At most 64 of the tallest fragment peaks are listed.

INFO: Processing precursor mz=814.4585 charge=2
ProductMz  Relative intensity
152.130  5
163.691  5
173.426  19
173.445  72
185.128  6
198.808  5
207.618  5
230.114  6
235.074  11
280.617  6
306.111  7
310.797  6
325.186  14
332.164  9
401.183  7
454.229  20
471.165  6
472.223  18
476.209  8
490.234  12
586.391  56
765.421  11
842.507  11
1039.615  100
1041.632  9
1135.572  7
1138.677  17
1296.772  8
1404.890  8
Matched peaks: b2 (185.13), int M[Oxidation]S (235.07), int M[Oxidation]SA (306.11), b3 (332.16), b4-18 (401.18), int PIQD (454.23), b5-18 (472.22), b5 (490.23), y5 (586.39), y9 (1039.62), y10 (1138.68)
ID: ALM[Oxidation]SAVPIQDPTIKK 0.90
PTMs: oxidation on M3
Calculated monoisotopic mass: 1626.9015 Da
Precursor mass error: +0.6 ppm
Intensity explained: 55%
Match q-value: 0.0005
Protein: ABC-type transport system, ATP-binding protein putative oligopeptide transport system (CD630_26700, Q183A4)
Residues: 256-270
Organism: Clostridioides difficile
Order taken from the database: A1-L2, S4-A5, P7-D10, P11-K15

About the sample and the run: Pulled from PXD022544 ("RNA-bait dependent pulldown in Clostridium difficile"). Sample source (organism): Clostridioides difficile 630. Recorded for this sample: strain: 630; material: cell lysate; extract: RNA-bait pull-down eluate (streptavidin beads). The protein sample was treated with trypsin for digestion. The instrument in this experiment was Orbitrap Fusion; ions were fragmented by HCD.